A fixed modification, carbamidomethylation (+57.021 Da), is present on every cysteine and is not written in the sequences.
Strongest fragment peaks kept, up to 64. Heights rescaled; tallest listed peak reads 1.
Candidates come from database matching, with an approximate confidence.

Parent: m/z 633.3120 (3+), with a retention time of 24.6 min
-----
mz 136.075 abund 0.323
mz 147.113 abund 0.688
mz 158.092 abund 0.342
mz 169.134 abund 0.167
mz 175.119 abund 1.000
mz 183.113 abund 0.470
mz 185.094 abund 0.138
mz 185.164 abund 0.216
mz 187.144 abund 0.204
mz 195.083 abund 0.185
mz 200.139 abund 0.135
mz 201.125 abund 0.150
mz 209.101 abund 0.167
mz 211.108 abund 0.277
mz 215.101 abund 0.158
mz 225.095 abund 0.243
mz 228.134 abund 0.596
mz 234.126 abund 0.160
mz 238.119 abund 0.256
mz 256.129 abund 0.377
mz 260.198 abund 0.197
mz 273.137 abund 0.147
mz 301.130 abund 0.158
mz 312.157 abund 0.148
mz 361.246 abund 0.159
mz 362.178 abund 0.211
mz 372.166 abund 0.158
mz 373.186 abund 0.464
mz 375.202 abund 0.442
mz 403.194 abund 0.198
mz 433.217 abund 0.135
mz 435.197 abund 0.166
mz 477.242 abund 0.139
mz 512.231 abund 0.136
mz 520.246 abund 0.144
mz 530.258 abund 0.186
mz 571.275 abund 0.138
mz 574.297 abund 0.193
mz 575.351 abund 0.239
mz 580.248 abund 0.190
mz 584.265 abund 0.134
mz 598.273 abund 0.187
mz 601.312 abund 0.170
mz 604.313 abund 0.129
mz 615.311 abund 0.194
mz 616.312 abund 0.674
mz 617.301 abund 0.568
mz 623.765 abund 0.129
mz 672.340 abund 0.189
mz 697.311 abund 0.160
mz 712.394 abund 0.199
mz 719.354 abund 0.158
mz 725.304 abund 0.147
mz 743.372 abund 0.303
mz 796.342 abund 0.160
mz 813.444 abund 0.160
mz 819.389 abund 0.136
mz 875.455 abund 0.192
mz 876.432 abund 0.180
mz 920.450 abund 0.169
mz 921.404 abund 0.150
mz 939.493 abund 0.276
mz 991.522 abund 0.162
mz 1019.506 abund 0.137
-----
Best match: LNFSHGTHEYHAE[Methyl]TIK - 0.85; none of these - 0.15
Modifications: methylation on E13
Calculated monoisotopic mass: 1896.9119 Da
Error: +1.2 ppm
Matched intensity: 25%
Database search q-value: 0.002
Protein: Pyruvate kinase PKM (Pkm, P52480)
Location: 74-89
Taxon: Mus musculus
Measured neutral mass: 1896.914 Da
Residues whose order the peaks leave open: L1-N2, S4-T7, H8-E9, A12-E13
Interpreted peaks: 136.075 = Imm-Y, 147.113 = y1, 200.139 = a2, 211.108 = b2-NH3, 228.134 = b2, 260.198 = y2, 361.246 = y3, 372.166 = internal FSH, 375.202 = b3, 512.231 = b9^2, 571.275 = y9^2, 575.351 = y5, 712.394 = y6, 875.455 = y7

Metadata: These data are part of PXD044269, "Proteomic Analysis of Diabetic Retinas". Sample organism: Mus musculus. Sample conditions: strain: C57BL/6J; material: retina; extract: global proteome (no glycan enrichment). Proteins were subjected to digestion with trypsin. Acquired on LTQ Orbitrap Velos with HCD.